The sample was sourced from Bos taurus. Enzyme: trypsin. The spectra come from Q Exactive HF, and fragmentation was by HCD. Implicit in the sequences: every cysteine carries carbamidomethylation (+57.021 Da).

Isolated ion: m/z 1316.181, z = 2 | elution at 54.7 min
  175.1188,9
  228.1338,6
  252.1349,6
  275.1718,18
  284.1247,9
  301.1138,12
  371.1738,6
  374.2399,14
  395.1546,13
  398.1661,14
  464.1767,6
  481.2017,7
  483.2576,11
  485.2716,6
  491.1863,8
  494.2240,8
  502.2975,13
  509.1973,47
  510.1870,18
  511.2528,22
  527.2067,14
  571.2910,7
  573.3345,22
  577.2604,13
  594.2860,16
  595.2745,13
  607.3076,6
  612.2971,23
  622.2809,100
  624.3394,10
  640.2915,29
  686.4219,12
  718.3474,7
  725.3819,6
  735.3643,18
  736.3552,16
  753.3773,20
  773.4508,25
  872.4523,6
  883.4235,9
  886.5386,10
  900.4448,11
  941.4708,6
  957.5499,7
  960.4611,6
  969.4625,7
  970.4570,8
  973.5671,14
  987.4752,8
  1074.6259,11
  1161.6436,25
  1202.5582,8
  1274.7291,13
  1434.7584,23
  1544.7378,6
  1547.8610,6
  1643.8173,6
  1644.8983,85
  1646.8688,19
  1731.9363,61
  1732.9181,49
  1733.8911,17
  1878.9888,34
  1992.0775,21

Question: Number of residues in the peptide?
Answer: 25 residues in total.

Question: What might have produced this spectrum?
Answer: {"EPADNILFSPICLSTSLSLAQVGAK": 0.99}

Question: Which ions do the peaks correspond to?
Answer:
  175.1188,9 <?>
  228.1338,6 <internal NI>
  252.1349,6 <?>
  275.1718,18 <y3>
  284.1247,9 <internal PAD>
  301.1138,12 <internal ADN>
  371.1738,6 <internal PIC>
  374.2399,14 <y4>
  395.1546,13 <b4-H2O>
  398.1661,14 <internal PADN>
  464.1767,6 <?>
  481.2017,7 <?>
  483.2576,11 <?>
  485.2716,6 <y5-NH3>
  491.1863,8 <?>
  494.2240,8 <?>
  502.2975,13 <y5>
  509.1973,47 <b5-H2O>
  510.1870,18 <b5-NH3>
  511.2528,22 <internal PADNI>
  527.2067,14 <b5>
  571.2910,7 <internal PICLS>
  573.3345,22 <y6>
  577.2604,13 <?>
  594.2860,16 <?>
  595.2745,13 <?>
  607.3076,6 <?>
  612.2971,23 <a6>
  622.2809,100 <b6-H2O>
  624.3394,10 <?>
  640.2915,29 <b6>
  686.4219,12 <y7>
  718.3474,7 <?>
  725.3819,6 <a7>
  735.3643,18 <b7-H2O>
  736.3552,16 <b7-NH3>
  753.3773,20 <b7>
  773.4508,25 <y8>
  872.4523,6 <a8>
  883.4235,9 <b8-NH3>
  886.5386,10 <y9>
  900.4448,11 <b8>
  941.4708,6 <?>
  957.5499,7 <?>
  960.4611,6 <?>
  969.4625,7 <b9-H2O>
  970.4570,8 <b9-NH3>
  973.5671,14 <y10>
  987.4752,8 <b9>
  1074.6259,11 <y11>
  1161.6436,25 <y12>
  1202.5582,8 <?>
  1274.7291,13 <y13>
  1434.7584,23 <y14>
  1544.7378,6 <?>
  1547.8610,6 <y15>
  1643.8173,6 <?>
  1644.8983,85 <y16>
  1646.8688,19 <?>
  1731.9363,61 <y17>
  1732.9181,49 <?>
  1733.8911,17 <?>
  1878.9888,34 <y18>
  1992.0775,21 <y19>

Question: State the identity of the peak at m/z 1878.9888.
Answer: m/z 1878.9888 is labelled y18, which refers to the last 18 residues (FSPICLSTSLSLAQVGAK), charge 1+.